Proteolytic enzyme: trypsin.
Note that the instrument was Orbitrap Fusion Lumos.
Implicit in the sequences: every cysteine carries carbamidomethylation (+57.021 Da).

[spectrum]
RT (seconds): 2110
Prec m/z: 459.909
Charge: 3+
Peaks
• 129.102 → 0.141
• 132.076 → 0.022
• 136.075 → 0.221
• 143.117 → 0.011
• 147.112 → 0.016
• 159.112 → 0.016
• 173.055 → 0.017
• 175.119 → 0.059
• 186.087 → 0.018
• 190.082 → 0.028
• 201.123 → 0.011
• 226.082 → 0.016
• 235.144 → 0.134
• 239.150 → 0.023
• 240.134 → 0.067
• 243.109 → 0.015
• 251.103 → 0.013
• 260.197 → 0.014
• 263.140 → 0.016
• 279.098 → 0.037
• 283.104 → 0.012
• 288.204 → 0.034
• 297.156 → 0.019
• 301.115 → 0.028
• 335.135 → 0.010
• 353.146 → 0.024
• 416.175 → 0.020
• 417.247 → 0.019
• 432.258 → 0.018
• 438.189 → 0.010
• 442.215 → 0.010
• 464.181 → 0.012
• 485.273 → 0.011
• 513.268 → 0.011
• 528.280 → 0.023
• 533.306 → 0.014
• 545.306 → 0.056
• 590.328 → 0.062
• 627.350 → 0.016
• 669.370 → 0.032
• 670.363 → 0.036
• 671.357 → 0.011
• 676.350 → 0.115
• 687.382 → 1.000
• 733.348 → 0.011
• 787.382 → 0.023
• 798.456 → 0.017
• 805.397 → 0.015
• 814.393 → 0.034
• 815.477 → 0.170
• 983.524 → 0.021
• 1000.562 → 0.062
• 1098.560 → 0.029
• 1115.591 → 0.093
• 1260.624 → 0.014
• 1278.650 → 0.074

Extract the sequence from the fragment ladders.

A precursor at m/z 459.909 with charge 3+ means a neutral mass of 1376.705 Da.

The y ions, taken from the C-terminus, build up from water plus a proton (19.018):
y1 175.119: +156.101 = R
y2 288.204: +113.085 = L/I
y4 432.258: +144.054 = a gap that may be G + S (this step gives no order)
y5 533.306: +101.048 = T
y6 590.328: +57.022 = G
y7 687.382: +97.054 = P
y8 815.477: +128.095 = K
y10 1000.562: +185.085 = a gap that may be A + N, or G + Q (this step gives no order)
y11 1115.591: +115.029 = D
y12 1278.650: +163.059 = Y
The whole peptide (MH+) lies 99.06 above the last y ion, matching V

So far the sequence reads VYD[185.085]KPGT[144.054]LR, with masses in place of the unread parts. Mass does not tell L from I, so L stands for either.

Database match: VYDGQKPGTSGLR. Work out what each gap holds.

GQ weighs 185.080, for the gap of 185.085.
SG weighs 144.053, for the gap of 144.054.
Peptide mass: 1376.705 Da (calculated).

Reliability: 99%
Ions assigned: 136.075 imm(Y) | 173.055 int DG | 175.119 y_1+ | 186.087 int GQ | 235.144 a_2+ | 251.103 int YD-CO | 263.140 b_2+ | 279.098 int YD | 288.204 y_2+ | 301.115 int DGQ | 432.258 y_4+ | 464.181 int YDGQ | 513.268 int PGTSGL | 533.306 y_5+ | 590.328 y_6+ | 669.370 y_7-H2O+ | 687.382 y_7+ | 798.456 y_8-NH3+ | 815.477 y_8+ | 983.524 y_10-NH3+ | 1000.562 y_10+ | 1098.560 y_11-NH3+ | 1115.591 y_11+ | 1278.650 y_12+